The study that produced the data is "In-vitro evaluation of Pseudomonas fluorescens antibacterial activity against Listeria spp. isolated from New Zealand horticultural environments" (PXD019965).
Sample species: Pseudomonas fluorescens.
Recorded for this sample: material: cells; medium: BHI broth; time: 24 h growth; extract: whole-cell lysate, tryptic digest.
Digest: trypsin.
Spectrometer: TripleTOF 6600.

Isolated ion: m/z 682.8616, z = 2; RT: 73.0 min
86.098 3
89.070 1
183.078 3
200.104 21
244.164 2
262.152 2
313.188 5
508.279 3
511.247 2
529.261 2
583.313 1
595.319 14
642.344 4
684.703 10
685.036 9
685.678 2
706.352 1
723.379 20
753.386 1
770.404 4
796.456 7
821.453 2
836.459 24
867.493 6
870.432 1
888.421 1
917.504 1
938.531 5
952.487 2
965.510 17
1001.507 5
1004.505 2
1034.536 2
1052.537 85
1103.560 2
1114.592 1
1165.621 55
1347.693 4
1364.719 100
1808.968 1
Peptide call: AQISELQSFVSR
ID confidence: near certain, 99%
PTMs: none
Monoisotopic mass: 1363.7096 Da
Error: -0.7 ppm
Intensity explained: 85%
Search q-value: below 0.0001
Neutral mass: 1363.709 Da
Residues whose order the peaks leave open: A1-Q2, S8-F9, S11-R12
Marked peaks:
262.152,y2
595.319,y5
723.379,y6
836.459,y7
965.510,y8
1052.537,y9
1165.621,y10
583.313,y10^2+
200.104,b2
313.188,b3
529.261,b5
642.344,b6
770.404,b7
1004.505,b9
1103.560,b10
706.352,y6-NH3
1034.536,y9-H2O
183.078,b2-NH3
511.247,b5-H2O
753.386,b7-NH3
1364.719,precursor
86.098,immonium L/I